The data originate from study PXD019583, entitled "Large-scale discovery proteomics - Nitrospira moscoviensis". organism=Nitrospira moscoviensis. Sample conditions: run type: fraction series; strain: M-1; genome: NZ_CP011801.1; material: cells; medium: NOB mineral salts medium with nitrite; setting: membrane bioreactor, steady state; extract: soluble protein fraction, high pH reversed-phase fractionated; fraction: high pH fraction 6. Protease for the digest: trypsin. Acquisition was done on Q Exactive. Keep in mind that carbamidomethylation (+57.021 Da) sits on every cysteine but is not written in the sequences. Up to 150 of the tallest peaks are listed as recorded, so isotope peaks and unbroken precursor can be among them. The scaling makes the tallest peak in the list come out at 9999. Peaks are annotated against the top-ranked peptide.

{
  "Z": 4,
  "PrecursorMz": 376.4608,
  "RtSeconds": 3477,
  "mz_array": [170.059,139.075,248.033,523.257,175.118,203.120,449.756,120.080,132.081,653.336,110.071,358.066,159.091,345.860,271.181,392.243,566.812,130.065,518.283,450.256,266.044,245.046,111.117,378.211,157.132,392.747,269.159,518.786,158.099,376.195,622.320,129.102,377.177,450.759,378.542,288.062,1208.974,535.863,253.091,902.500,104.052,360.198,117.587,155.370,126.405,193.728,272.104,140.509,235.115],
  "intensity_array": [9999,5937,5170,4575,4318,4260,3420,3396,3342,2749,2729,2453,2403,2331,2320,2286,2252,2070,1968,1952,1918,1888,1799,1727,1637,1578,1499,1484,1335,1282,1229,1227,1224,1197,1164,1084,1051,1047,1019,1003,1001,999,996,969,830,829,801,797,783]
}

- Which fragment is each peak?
  y1 +R (175.118) | y4 2+ +PLR (271.181) | y6 2+ +LE (392.243) | y7 2+ +D (449.756) | y8 2+ +H (518.283) | y8 3+ (345.860) | y9 2+ +P (566.812) | y9 3+ (378.211) | imm(H) (110.071) | imm(W) (159.091) | y9 3+ 13C (378.542) | y6 2+ 13C (392.747) | y7 2+ 13C (450.256) | y7 2+ 13C2 (450.759) | y8 2+ 13C (518.786)

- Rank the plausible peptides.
  WALPHDLEPLRR
Est. probability: 99%

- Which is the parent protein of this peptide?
  Putative Uroporphyrinogen III synthase HemD (NITMOv2_4528, A0A0K2GJX4), residues 176 to 187.

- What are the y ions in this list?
  y1, y4, y6, y7, y8 and y9.

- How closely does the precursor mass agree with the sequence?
  That is an error of -0.9 ppm, since the calculated m/z is 376.4611.

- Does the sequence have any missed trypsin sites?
  Uncut after R11; total 1.